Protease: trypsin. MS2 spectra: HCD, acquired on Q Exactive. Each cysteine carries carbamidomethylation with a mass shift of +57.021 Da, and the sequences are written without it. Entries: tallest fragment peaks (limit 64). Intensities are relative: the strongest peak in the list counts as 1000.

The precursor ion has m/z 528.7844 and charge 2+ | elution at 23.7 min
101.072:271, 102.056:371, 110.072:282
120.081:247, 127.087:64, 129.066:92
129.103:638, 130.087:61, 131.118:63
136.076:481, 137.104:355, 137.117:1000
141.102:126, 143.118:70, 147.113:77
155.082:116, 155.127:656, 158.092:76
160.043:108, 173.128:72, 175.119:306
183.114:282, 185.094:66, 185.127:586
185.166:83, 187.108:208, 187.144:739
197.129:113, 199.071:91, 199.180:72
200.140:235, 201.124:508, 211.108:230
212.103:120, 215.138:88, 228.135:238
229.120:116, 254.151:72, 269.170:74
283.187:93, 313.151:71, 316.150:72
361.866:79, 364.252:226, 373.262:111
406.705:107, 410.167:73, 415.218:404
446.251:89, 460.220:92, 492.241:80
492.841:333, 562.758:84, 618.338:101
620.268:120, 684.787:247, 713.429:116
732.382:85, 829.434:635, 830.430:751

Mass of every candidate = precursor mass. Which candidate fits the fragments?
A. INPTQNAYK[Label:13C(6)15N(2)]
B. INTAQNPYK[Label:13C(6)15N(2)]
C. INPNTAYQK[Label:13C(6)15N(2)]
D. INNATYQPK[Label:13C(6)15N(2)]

C - INPNTAYQK[Label:13C(6)15N(2)]. Matched b and y ions per candidate: 5 for A, 4 for B, 8 for C and 4 for D.

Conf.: 0.99
Assigned peaks:
- 101.072: imm. Q
- 136.076: imm. Y
- 137.117: y1-H2O
- 155.127: y1
- 200.140: a2
- 211.108: b2-NH3
- 228.135: b2
- 283.187: y2
- 313.151: internal PNT
- 406.705: y7-NH3²⁺
- 415.218: y7²⁺
- 446.251: y3
- 618.338: y5
- 732.382: y6
- 829.434: y7